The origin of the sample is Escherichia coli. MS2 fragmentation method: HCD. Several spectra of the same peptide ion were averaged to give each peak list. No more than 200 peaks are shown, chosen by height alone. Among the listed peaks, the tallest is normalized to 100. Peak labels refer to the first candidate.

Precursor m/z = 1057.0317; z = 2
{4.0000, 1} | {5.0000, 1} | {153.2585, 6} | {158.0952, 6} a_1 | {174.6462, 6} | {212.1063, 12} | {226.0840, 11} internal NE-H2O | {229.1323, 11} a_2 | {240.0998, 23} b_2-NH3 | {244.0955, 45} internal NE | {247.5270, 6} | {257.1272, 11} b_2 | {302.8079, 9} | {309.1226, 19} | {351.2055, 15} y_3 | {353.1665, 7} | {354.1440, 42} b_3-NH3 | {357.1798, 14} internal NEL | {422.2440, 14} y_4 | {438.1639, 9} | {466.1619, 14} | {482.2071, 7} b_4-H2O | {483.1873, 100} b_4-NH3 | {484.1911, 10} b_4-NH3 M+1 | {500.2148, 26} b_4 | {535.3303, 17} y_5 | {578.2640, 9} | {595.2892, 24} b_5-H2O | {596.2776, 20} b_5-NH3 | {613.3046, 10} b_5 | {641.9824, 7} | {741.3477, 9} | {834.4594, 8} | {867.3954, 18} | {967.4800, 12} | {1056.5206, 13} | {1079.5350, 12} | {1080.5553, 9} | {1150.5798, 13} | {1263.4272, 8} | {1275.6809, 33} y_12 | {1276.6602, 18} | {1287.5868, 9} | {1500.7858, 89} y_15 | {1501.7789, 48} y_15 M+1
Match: (cam)-QANELPGAPSQEEAVIAFGK, good
Calculated monoisotopic mass: 2112.0487 Da | Bonds covered: 7 of 19 | Protein: DNA-binding dual transcriptional regulator OmpR (ompR, P0AA16) | Residues: 123-142 | Organism: Escherichia coli | Order not shown by the fragments: Q1-A2, N3-E4, P6-A8, P9-V15, F18-K20